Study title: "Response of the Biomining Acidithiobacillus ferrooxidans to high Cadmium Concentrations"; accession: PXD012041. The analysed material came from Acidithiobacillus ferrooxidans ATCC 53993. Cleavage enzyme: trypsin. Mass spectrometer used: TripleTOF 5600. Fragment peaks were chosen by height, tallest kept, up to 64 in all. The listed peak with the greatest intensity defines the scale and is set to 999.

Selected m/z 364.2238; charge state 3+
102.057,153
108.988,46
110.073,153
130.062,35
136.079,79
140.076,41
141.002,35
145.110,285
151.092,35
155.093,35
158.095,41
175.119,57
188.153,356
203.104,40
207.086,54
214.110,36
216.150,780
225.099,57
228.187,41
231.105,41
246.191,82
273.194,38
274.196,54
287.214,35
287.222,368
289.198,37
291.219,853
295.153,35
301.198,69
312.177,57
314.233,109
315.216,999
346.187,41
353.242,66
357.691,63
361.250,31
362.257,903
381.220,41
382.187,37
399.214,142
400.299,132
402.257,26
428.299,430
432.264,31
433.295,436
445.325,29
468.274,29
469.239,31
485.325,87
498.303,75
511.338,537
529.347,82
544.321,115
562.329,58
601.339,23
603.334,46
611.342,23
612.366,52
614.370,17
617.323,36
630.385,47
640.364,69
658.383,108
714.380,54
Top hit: [iTRAQ4plex]-AVLTEAAK[iTRAQ4plex] (confidence 0.99)
Formula: C43[13C]6H87N11[15N]2O14
Monoisotopic mass: 1089.6637 Da
Precursor mass error: -13.0 ppm
Explained intensity: 73%
Bond coverage: 7 of 7
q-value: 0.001
Measured neutral mass: 1089.650 Da
Peak identities: {"y1": 291.219, "y2": 362.257, "y3": 433.295, "y4": 562.329, "b1": 216.150, "b2": 315.216, "b3": 428.299, "b4": 529.347, "b5": 658.383, "y4-H2O": 544.321, "b4-H2O": 511.338, "a1": 188.153, "a2": 287.222, "a3": 400.299, "E immonium": 102.057, "cleaved tag": 145.110}